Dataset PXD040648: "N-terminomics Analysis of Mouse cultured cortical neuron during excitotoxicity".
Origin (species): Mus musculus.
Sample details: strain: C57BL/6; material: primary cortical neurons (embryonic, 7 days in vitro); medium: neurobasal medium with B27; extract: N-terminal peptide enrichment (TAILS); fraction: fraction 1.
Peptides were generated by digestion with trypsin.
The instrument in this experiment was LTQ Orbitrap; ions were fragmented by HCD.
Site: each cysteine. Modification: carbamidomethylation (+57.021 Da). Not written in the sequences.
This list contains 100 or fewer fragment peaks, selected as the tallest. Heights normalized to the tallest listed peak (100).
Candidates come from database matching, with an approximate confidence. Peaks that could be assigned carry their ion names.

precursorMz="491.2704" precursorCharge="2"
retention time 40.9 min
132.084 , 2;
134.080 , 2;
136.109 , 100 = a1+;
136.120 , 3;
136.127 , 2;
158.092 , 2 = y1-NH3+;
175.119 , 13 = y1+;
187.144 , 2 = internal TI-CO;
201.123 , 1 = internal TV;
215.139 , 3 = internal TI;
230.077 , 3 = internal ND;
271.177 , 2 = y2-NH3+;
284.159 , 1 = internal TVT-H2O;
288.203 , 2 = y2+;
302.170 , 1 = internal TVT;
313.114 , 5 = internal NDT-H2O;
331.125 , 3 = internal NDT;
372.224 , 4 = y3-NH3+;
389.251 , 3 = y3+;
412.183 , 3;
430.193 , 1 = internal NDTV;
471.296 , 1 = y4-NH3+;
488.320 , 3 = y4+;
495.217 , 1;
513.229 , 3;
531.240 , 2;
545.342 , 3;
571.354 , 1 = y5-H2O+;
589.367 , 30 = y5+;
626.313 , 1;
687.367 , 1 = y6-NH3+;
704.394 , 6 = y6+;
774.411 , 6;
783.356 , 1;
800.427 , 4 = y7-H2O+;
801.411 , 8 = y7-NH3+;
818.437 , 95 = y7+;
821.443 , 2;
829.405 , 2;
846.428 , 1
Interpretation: (me2+4)-MNDTVTIR
P(correct): 45%
Next best: (me2+4)-MNDTVTLR 45%
The sequence fits with Ile and with Leu.
Observed mass: 980.526 Da